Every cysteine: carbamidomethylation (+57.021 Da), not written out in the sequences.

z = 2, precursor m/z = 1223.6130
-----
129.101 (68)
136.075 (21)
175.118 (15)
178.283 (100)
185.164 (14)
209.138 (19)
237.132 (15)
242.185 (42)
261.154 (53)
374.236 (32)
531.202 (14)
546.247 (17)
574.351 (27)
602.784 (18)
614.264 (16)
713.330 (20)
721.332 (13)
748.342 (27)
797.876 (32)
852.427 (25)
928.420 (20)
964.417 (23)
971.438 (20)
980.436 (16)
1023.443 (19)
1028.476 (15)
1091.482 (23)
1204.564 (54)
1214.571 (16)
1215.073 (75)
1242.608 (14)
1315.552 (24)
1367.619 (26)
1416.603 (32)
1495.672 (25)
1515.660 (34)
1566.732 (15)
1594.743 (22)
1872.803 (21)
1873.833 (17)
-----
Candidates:
* CRAPEVSQYIYQVYDSILKN (confidence 0.99)
Error: +4.7 ppm
Bonds covered: 12 of 19
Stretches of unproven order: C1-E5, S7-Q8, Y14-D15, K19-N20
What each peak is: 136.08 is imm(Y) | 242.19 is int LK | 261.15 is y2 | 374.24 is y3 | 574.35 is y5 | 602.78 is b10 2+ | 614.26 is b5 | 713.33 is b6 | 748.34 is b12 2+ | 797.88 is b13 2+ | 852.43 is y7 | 928.42 is b8 | 971.44 is b16-H2O 2+ | 980.44 is b16 2+ | 1028.48 is b17-NH3 2+ | 1091.48 is b9 | 1204.56 is b10 | 1214.57 is prec-H2O 2+ | 1215.07 is prec-NH3 2+ | 1242.61 is y10 | 1367.62 is b11 | 1495.67 is b12 | 1594.74 is b13

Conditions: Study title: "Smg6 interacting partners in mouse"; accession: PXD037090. The sample is from Mus musculus. Experimental condition: material: chromatoid body from testis; genotype: control (Smg6 floxed, Ngn3-Cre negative); extract: DDX4 immunoprecipitation (chromatoid body isolation). Proteins were cut into peptides with trypsin. Instrument: LTQ Orbitrap Elite; fragmentation: HCD.